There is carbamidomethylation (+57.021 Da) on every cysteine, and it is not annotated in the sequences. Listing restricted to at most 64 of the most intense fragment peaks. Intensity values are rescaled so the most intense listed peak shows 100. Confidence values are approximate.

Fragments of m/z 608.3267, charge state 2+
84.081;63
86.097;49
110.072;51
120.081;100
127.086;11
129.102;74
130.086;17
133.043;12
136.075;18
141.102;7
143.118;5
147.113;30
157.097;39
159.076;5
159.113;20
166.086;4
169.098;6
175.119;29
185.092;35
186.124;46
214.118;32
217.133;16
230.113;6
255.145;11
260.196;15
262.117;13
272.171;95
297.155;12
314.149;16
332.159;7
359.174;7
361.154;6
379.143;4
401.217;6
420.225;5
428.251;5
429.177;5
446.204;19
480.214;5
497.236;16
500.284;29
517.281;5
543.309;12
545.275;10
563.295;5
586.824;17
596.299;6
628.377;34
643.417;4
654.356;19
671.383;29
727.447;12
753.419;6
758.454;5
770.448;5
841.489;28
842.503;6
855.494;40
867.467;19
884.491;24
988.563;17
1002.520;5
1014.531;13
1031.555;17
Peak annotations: 147.113 [y1]; 260.196 [y2]; 643.417 [y6]; 855.494 [y8]; 428.251 [y8^2]; 1002.520 [y9]; 214.118 [b2]; 361.154 [b3]; 129.102 [y1-H2O]; 130.086 [y1-NH3]; 297.155 [b3-CH4SO]; 186.124 [a2]; 84.081 [imm(K-NH3)]; 86.097 [imm(L/I)]
Top candidate: NVM[Oxidation]PDVNAVLK
Match probability: 0.99
Mods: oxidation on M3; Elemental formula: C52H90N14O17S; Calculated mass: 1214.6329 Da; Error: +4.9 ppm; Intensity explained: 31%; Bonds covered: 5 of 10; Source protein: Glucose-6-phosphate isomerase (DPMN_173383, A0A9D4E2K9); Residues: 122-132; Species: Dreissena polymorpha; Order not shown by the fragments: N1-V2, P4-D5, V6-V9

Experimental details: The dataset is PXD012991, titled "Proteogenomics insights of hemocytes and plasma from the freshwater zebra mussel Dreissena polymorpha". organism=Dreissena polymorpha. Digestion enzyme: trypsin. The instrument was Q Exactive.